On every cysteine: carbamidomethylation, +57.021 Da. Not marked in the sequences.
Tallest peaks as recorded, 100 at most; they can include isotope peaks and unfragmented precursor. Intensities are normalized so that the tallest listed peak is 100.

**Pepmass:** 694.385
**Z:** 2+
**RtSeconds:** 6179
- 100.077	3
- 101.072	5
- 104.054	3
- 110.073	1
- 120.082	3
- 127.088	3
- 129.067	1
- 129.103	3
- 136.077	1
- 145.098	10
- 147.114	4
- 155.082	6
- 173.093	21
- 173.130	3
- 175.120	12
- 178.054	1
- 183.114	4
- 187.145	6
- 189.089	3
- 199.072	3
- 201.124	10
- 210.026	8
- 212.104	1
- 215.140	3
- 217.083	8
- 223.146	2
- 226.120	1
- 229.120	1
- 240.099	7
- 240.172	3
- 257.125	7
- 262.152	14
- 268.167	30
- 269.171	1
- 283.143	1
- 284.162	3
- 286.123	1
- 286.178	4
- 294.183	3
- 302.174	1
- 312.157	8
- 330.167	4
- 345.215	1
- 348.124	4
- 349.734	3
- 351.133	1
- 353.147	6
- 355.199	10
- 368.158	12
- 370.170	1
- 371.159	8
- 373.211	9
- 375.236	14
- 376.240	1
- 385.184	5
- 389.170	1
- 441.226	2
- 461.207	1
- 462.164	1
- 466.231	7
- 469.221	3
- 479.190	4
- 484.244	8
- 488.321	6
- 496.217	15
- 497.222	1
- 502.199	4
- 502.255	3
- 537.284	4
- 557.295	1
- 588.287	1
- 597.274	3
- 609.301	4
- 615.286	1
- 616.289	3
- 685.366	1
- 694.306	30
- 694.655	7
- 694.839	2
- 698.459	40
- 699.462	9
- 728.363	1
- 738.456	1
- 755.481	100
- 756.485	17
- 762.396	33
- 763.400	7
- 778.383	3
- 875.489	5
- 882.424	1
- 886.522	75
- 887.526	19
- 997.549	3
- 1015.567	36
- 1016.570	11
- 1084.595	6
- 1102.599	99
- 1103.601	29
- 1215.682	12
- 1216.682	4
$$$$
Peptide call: ATISEMGPLLLSR
ID confidence: 0.99
PTMs: none
Chemical formula: C60H106N16O19S
Theoretical neutral mass: 1386.7541 Da
Share of listed intensity explained: 74%
Cleavages seen: 10 of 12
Fragment matches: 175.120 = y1, 262.152 = y2, 375.236 = y3, 488.321 = y4, 698.459 = y6, 349.734 = y6^2, 755.481 = y7, 886.522 = y8, 1015.567 = y9, 1102.599 = y10, 1215.682 = y11, 173.093 = b2, 286.178 = b3, 373.211 = b4, 502.255 = b5, 738.456 = y7-NH3, 997.549 = y9-H2O, 1084.595 = y10-H2O, 155.082 = b2-H2O, 268.167 = b3-H2O, 355.199 = b4-H2O, 484.244 = b5-H2O, 615.286 = b6-H2O, 145.098 = a2, 345.215 = a4, 173.130 = int. IS-CO, 183.114 = int. IS-H2O, 187.145 = int. TI-CO, 189.089 = int. SE-CO, 199.072 = int. SE-H2O, 201.124 = int. IS, 215.140 = int. TI, 217.083 = int. SE, 284.162 = int. TIS-H2O, 286.123 = int. MGP, 302.174 = int. TIS, 312.157 = int. ISE-H2O, 330.167 = int. ISE, 348.124 = int. SEM, 461.207 = int. ISEM, 104.054 = imm(M), 269.171 = b3-H2O isotope, 376.240 = y3 isotope, 699.462 = y6 isotope, 756.485 = y7 isotope, 887.526 = y8 isotope, 1016.570 = y9 isotope, 1103.601 = y10 isotope, 1216.682 = y11 isotope

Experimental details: Peptides were generated by digestion with trypsin. The spectra were recorded on Q Exactive.